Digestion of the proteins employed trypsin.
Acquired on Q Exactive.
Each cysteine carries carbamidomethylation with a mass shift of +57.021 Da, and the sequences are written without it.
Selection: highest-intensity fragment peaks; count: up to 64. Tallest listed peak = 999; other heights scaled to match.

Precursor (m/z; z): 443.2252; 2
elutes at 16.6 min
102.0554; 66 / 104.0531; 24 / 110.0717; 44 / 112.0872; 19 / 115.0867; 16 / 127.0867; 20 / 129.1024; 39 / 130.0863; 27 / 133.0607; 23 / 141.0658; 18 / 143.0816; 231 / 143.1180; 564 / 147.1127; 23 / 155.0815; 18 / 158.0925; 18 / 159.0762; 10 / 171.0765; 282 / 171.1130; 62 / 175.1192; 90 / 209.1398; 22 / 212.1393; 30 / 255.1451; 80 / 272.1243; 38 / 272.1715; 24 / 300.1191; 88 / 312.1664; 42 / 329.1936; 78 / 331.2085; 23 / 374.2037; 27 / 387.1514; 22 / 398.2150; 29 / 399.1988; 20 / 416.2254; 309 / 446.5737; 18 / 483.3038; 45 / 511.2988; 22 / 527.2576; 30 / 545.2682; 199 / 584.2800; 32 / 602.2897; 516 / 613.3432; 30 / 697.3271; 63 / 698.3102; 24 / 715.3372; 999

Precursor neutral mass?
With 1.00728 as the proton mass, (m/z − 1.00728) × 2 = 884.436 Da.

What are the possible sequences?
GLP[+15.9949]GESGPR
Reliability: 0.90

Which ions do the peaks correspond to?
- 102.06: imm. E
- 112.09: imm. R-NH3
- 127.09: int(GP-CO)
- 143.08: int(P[+15.9949]G-CO)
- 143.12: a2
- 155.08: int(GP)
- 158.09: y1-NH3
- 171.08: int(P[+15.9949]G)
- 171.11: b2
- 175.12: y1
- 255.15: y2-NH3
- 272.17: y2
- 300.12: int(P[+15.9949]GE)
- 312.17: y3-NH3
- 329.19: y3
- 387.15: int(P[+15.9949]GES)
- 398.22: y4-H2O
- 399.20: y4-NH3
- 416.23: y4
- 527.26: y5-H2O
- 545.27: y5
- 584.28: y6-H2O
- 602.29: y6
- 697.33: y7-H2O
- 698.31: y7-NH3
- 715.34: y7

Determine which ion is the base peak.
The ion observed at m/z 715.3372 is y7. It represents the last 7 residues (PGESGPR), charge 1+.

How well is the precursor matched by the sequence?
The calculated m/z is 443.2249, so the error is +0.7 ppm.

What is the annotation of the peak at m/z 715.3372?
That peak, m/z 715.3372, is y7: the last 7 residues (PGESGPR), charge 1+.

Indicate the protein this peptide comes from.
Collagen alpha-2(XI) chain (COL11A2, A0A9L0SVZ6), residues 659 to 667.